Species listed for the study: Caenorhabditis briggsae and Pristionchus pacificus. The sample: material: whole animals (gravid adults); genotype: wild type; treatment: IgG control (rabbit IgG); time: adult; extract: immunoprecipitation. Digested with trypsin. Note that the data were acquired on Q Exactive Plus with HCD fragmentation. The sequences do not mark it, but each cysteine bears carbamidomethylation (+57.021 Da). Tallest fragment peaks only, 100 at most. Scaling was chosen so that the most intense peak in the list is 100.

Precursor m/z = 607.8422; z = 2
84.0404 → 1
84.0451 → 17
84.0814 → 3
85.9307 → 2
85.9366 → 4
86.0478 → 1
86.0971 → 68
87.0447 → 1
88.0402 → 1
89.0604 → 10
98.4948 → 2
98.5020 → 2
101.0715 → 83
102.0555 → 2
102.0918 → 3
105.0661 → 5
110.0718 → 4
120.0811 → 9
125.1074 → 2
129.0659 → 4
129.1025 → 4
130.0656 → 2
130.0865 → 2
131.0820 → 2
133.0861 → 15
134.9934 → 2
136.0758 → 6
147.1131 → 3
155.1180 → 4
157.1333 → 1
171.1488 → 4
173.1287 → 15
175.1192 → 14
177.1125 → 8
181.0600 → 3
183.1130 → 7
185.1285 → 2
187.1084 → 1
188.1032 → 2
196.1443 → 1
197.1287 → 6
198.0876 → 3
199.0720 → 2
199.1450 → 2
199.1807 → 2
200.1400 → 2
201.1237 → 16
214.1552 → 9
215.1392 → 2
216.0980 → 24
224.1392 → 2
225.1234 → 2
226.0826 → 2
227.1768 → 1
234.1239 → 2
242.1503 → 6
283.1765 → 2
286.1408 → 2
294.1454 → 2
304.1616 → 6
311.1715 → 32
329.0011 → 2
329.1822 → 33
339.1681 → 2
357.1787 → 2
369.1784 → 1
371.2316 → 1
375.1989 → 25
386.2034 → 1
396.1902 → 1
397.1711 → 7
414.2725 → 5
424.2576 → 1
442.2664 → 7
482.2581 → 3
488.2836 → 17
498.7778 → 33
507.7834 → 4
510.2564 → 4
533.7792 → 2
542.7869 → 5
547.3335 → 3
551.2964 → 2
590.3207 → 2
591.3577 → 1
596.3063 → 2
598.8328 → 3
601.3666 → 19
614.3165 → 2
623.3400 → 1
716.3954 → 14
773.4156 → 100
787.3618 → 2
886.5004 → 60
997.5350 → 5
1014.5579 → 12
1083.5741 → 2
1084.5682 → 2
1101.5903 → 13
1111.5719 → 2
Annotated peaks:
| m/z | ion |
|---|---|
| 175.1192 | y1 |
| 304.1616 | y2 |
| 375.1989 | y3 |
| 488.2836 | y4 |
| 601.3666 | y5 |
| 716.3954 | y6 |
| 773.4156 | y7 |
| 886.5004 | y8 |
| 1014.5579 | y9 |
| 507.7834 | y9^2 |
| 1101.5903 | y10 |
| 551.2964 | y10^2 |
| 201.1237 | b2 |
| 329.1822 | b3 |
| 442.2664 | b4 |
| 614.3165 | b6 |
| 997.5350 | y9-17 |
| 498.7778 | y9-18^2 |
| 1083.5741 | y10-18 |
| 1084.5682 | y10-17 |
| 542.7869 | y10-17^2 |
| 183.1130 | b2-18 |
| 311.1715 | b3-18 |
| 424.2576 | b4-18 |
| 482.2581 | b5-17 |
| 596.3063 | b6-18 |
| 173.1287 | a2 |
| 414.2725 | a4 |
| 598.8328 | prec-18^2 |
| 157.1333 | int LA-28 |
| 185.1285 | int LA |
| 188.1032 | int SQ-28 |
| 198.0876 | int SQ-18 |
| 199.1807 | int LL-28 |
| 214.1552 | int QL-28 |
| 216.0980 | int SQ |
| 227.1768 | int LL |
| 242.1503 | int QL |
| 286.1408 | int LGD |
| 386.2034 | int SQLG |
| 84.0451 | imm. E-18 |
| 86.0971 | imm. L/I |
| 88.0402 | imm. D |
| 101.0715 | imm. Q |
| 102.0555 | imm. E |
Sequence: LSQLGDLLAER
How sure: almost certain
Precursor mass error: +2.6 ppm | Share of listed intensity explained: 80% | Bond coverage: 10 of 10 | Organism: Pristionchus pacificus | Precursor neutral mass: 1213.670 Da | Residues whose order the peaks leave open: none